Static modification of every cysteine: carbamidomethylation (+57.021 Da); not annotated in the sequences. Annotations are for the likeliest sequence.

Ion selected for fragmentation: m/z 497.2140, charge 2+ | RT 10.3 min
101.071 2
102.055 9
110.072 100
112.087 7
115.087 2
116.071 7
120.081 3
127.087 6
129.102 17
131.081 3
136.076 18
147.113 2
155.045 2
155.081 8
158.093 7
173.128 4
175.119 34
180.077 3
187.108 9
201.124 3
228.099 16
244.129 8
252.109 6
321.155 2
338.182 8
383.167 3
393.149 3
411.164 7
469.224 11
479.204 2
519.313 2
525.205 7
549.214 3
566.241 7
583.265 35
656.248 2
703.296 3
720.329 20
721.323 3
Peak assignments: 110.072 -> imm. H, 112.087 -> imm. R-NH3, 136.076 -> imm. Y, 155.045 -> b2-H2O, 158.093 -> y1-NH3, 175.119 -> y1, 252.109 -> internal HN, 321.155 -> y2-NH3, 338.182 -> y2, 383.167 -> a4, 393.149 -> b4-H2O, 411.164 -> b4, 469.224 -> y3, 525.205 -> b5, 566.241 -> y4-NH3, 583.265 -> y4, 656.248 -> b6, 703.296 -> y5-NH3, 720.329 -> y5
Sequences that fit:
1. (+27.99)-SGTHNMYR - probable
Cleavages seen: 5 of 7 | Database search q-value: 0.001 | Protein: Large ribosomal subunit protein eL20 (RPL18A, Q02543) | Location: 88-95 | Organism: Homo sapiens | Stretches of unproven order: S1-T3

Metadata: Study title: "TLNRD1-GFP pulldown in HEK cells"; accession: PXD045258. Sample species: Homo sapiens. Conditions of this sample: strain: HEK293T; material: cell lysate; genotype: transient expression of GFP-TLNRD1; treatment: GFP-TLNRD1 bait; medium: DMEM with 10% fetal bovine serum; extract: GFP-Trap pulldown. For digestion, trypsin was used. Mass spectrometer: Orbitrap Fusion Lumos. Fragmentation method: HCD.